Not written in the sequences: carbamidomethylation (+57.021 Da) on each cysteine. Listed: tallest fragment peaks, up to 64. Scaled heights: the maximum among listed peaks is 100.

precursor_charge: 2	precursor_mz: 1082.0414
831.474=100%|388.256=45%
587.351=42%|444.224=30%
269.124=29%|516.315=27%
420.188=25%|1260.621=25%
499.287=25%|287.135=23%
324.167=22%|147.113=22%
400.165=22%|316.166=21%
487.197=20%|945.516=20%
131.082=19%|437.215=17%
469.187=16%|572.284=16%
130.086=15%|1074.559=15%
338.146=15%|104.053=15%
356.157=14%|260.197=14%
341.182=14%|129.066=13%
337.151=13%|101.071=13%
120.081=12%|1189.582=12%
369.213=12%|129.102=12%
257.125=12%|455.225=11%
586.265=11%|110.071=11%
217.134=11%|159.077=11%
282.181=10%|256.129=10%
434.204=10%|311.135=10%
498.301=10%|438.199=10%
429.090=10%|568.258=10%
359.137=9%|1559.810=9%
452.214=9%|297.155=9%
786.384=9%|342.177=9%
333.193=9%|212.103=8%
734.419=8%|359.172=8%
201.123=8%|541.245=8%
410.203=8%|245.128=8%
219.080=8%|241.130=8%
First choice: GAGTMSVSLVADENPFAQGALK (0.99)
Mods: none | Elemental formula: C93H151N25O32S | Calculated monoisotopic mass: 2162.0678 Da | Backbone bonds with an ion: 14 of 21 | Protein's organism: Homo sapiens
Annotation: 101.07 [a_2] | 104.05 [M immonium] | 120.08 [F immonium] | 129.07 [b_2] | 129.10 [y_1-H2O] | 130.09 [y_1-NH3] | 131.08 [internal GT-CO] | 147.11 [y_1] | 159.08 [internal GT] | 201.12 [internal SL] | 212.10 [internal NP] | 217.13 [internal PF-CO] | 219.08 [internal MS] | 245.13 [internal PF] | 257.13 [internal AQG] | 260.20 [y_2] | 269.12 [b_4-H2O] | 287.14 [b_4] | 316.17 [internal PFA] | 359.17 [internal NPF] | 388.26 [y_4] | 400.17 [b_5-H2O] | 444.22 [internal PFAQ] | 487.20 [b_6-H2O] | 499.29 [y_5-NH3] | 516.32 [y_5] | 572.28 [internal PFAQGA] | 586.27 [b_7-H2O] | 587.35 [y_6] | 734.42 [y_7] | 786.38 [b_9-H2O] | 831.47 [y_8] | 945.52 [y_9] | 1074.56 [y_10] | 1189.58 [y_11] | 1260.62 [y_12] | 1559.81 [y_15]

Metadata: The sample was sourced from Homo sapiens. Recorded for this sample: clinical group: histologically normal; time: adult; material: platelets; extract: basic reversed-phase peptide fractionation; method: basic reversed-phase fractionation, LTQ Orbitrap Velos; fraction: 23. The method of fragmentation was HCD.